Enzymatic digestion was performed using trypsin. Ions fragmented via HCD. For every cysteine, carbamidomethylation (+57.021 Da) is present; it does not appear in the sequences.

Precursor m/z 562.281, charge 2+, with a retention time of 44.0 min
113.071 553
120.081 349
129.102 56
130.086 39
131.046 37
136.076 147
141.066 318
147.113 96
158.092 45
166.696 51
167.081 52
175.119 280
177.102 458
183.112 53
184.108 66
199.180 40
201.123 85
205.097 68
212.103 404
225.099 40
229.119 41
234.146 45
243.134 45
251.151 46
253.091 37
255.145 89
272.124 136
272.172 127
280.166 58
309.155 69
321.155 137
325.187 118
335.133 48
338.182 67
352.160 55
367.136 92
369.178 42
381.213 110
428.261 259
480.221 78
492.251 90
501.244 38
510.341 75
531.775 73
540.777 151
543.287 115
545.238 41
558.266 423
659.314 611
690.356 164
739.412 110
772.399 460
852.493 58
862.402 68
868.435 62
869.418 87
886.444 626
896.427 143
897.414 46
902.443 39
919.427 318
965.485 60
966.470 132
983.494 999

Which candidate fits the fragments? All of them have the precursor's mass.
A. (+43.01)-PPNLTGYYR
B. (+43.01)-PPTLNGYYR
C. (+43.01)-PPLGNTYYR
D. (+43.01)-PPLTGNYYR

Answer: A

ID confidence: 0.99
Peaks accounted for: {"a1": 113.071, "immonium Y": 136.076, "b1": 141.066, "y1-NH3": 158.092, "y1": 175.119, "internal-PN-CO": 184.108, "internal-PN": 212.103, "y2-NH3": 321.155, "internal-PNL": 325.187, "b3-NH3": 335.133, "y2": 338.182, "b3": 352.160, "y8(2+)": 492.251, "y3": 501.244, "y4": 558.266, "y5": 659.314, "y6": 772.399, "y7-H2O": 868.435, "y7-NH3": 869.418, "y7": 886.444, "y8-H2O": 965.485, "y8-NH3": 966.470, "y8": 983.494}